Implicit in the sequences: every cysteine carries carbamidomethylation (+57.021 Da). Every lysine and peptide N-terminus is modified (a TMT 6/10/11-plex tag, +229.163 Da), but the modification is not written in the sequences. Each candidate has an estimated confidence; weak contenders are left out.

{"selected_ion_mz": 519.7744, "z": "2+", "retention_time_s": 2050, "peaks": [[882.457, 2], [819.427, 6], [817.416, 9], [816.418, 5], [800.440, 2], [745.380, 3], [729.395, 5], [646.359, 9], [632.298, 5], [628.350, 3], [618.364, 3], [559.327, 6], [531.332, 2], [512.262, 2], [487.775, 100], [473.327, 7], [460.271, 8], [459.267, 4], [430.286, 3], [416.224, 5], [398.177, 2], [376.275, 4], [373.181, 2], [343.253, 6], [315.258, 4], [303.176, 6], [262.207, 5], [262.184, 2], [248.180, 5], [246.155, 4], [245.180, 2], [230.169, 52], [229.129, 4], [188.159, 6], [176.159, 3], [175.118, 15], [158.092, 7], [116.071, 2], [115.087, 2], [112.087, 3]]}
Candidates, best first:
1. LSESM(ox)AR (prob. 0.99)
Intensity explained: 72%
Species: Mus musculus
Measured neutral mass: 1037.534 Da
Order not fixed by the main ion series: none
Assignments: 112.087 immonium R-17, 158.092 y1-17, 175.118 y1, 229.129 y2-17, 230.169 intact tag, 246.155 y2, 315.258 a1, 343.253 b1, 416.224 y4-64, 430.286 b2, 487.775 precursor-64(2+), 531.332 a3, 559.327 b3, 618.364 a4, 628.350 b4-18, 632.298 y6-64, 646.359 b4, 729.395 b5-64

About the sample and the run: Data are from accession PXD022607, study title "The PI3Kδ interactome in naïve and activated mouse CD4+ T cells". The sample under study is from Mus musculus. Recorded for this sample: material: CD4+ T cell blasts; extract: streptavidin affinity purification; mixed: p110δ-AviTag vs control pull-down, unstimulated vs TCR-stimulated. Digestion of the proteins employed trypsin. Mass spectrometer Q Exactive Plus, fragmentation HCD.